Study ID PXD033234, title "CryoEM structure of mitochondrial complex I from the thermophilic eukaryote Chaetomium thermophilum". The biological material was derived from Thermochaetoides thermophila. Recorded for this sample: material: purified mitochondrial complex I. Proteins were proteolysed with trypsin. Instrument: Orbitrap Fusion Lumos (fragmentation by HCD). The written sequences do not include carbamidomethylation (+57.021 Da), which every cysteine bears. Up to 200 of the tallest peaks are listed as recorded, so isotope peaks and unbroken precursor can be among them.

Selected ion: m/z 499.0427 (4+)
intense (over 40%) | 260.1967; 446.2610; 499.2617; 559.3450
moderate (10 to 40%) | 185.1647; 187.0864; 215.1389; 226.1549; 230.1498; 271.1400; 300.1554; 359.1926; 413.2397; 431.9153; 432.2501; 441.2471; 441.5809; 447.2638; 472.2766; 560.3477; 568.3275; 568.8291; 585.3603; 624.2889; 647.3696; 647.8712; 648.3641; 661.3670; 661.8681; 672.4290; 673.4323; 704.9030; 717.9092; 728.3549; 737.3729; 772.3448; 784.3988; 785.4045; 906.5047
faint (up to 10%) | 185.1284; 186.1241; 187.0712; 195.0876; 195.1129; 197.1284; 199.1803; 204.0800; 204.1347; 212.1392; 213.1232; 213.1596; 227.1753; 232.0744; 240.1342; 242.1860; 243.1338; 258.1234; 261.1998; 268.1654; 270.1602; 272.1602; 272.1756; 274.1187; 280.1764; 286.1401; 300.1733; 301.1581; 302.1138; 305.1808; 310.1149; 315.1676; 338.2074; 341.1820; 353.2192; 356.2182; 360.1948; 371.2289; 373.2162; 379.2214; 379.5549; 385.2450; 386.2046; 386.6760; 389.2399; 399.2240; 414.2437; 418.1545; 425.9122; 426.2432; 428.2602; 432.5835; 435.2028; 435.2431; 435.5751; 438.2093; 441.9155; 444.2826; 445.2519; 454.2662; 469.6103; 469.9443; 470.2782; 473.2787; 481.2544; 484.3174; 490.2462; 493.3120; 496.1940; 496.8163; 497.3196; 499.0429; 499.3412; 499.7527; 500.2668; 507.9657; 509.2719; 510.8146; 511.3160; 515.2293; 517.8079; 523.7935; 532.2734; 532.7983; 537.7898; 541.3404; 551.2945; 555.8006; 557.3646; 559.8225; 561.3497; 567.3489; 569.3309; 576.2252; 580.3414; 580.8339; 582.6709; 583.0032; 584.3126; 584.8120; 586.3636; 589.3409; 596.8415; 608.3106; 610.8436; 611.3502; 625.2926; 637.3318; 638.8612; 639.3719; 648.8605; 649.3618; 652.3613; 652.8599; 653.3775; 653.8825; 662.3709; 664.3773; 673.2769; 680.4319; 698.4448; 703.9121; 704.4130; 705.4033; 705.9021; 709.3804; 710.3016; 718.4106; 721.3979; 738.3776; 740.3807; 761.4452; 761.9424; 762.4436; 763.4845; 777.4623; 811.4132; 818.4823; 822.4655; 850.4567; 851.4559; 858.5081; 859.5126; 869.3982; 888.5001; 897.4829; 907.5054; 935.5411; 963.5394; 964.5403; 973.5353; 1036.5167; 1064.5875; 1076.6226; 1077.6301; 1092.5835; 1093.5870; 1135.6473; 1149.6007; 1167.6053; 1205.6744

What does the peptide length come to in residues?
It has 17 residues.

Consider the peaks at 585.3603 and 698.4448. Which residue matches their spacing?
A residue mass of 113.0841, that of leucine or isoleucine (L/I), matches the observed gap of 113.0845.

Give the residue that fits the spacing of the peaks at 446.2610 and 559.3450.
Gap 113.0840: leucine or isoleucine (L/I), residue mass 113.0841.

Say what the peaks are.
y2 +IK at 260.20 | y3 +E at 389.24 | y4 +G at 446.26 | y5 +I at 559.35 | y5^2 at 280.18 | y6 +I at 672.43 | y7 +W at 858.51 | y8 +D at 973.54 | y9^2 +H at 555.80 | y10 +G at 1167.61 | y10^2 at 584.31 | y11^2 +K at 648.36 | y12^2 +L at 704.90 | y13^2 +L at 761.45 | y13^3 at 507.97 | b2 +TK at 230.15 | b3 +E at 359.19 | b4 +I at 472.28 | b5 +L at 585.36 | b6 +L at 698.44 | b9^2 +KGH at 510.81 | b10 +D at 1135.65 | b10^2 at 568.33 | b10^3 at 379.22 | b11^2 +W at 661.37 | b11^3 at 441.25 | b12^2 +I at 717.91 | y2-18 at 242.19 | y3-18 at 371.23 | y5-18 at 541.34 | y9-18 at 1092.58 | y10-18 at 1149.60 | b2-18 at 212.14 | b2-17 at 213.12 | b3-18 at 341.18 | b4-18 at 454.27 | b5-18 at 567.35 | b6-18 at 680.43 | b11-18^2 at 652.36 | a4 at 444.28 | a5 at 557.36 | prec^4 at 499.04 | int. KG at 186.12 | int. GE at 187.07 | int. GH at 195.09 | int. IL-28 at 199.18 | int. EI-28 at 215.14 | int. IL at 227.18 | int. EI at 243.13 | int. WI-28 at 272.18 | int. DW-28 at 274.12 | int. IGE at 300.16 | int. WI at 300.17 | int. DW at 302.11 | int. GHD at 310.11 | int. EIL-18 at 338.21 | int. EIL at 356.22 | int. IIGE at 413.24 | int. KGHD at 438.21 | int. WIIG at 470.28 | int. GHDW at 496.19 | y2 13C at 261.20 | int. IGE 13C at 301.16 | b3 13C at 360.19 | b10^3 13C at 379.55 | int. IIGE 13C at 414.24 | b11^3 13C at 441.58 | b11^3 13C2 at 441.92 | y4 13C at 447.26 | b4 13C at 473.28 | b9^2 13C at 511.32 | y5 13C at 560.35 | y5 13C2 at 561.35 | b10^2 13C at 568.83 | b10^2 13C2 at 569.33 | y10^2 13C at 584.81 | b5 13C at 586.36 | y11^2 13C at 648.86 | y11^2 13C2 at 649.36 | b11-18^2 13C at 652.86 | b11^2 13C at 661.87 | b11^2 13C2 at 662.37 | y6 13C at 673.43 | y12^2 13C at 705.40 | y12^2 13C2 at 705.90 | b12^2 13C at 718.41 | y13^2 13C at 761.94 | y13^2 13C2 at 762.44 | y7 13C at 859.51 | y9-18 13C at 1093.59

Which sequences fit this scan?
TKEILLKGHDWIIGEIK (confidence 0.99)